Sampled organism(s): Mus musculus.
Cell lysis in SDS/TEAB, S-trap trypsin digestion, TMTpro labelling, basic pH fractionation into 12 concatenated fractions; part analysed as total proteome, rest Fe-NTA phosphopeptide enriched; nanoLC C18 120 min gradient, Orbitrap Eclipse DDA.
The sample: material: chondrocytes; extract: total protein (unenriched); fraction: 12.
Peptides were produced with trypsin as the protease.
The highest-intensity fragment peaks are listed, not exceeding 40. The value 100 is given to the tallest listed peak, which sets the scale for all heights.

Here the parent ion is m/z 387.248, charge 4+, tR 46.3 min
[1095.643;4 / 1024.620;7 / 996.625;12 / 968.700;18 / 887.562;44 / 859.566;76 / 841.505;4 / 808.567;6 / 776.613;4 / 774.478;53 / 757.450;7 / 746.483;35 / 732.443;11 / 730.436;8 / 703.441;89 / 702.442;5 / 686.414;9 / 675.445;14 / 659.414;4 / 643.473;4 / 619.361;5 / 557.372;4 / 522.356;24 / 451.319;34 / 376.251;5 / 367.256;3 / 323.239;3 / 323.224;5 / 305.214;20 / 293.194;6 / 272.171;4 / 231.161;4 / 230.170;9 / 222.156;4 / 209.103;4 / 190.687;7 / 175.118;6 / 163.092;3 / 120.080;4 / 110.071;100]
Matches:
* [TMTpro]-RIEALHAK[TMTpro]: 0.99
Mods: a TMTpro tag on the N-terminus and a TMTpro tag on K8; Calculated mass: 1544.9648 Da; Matched intensity: 81%; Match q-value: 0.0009; Measured neutral mass: 1544.963 Da
Peak labels: 110.071: Imm-H, 703.441: b3, 859.566: a5, 774.478: b4, 887.562: b5, 746.483: a4, 451.319: y1, 522.356: y2, 305.214: cleaved tag, 675.445: a3, 996.625: a6, 686.414: b3-NH3, 1024.620: b6, 757.450: b4-NH3, 659.414: y3, 231.161: b1++, 557.372: b2-NH3, 209.103: int(HA), 272.171: y7++++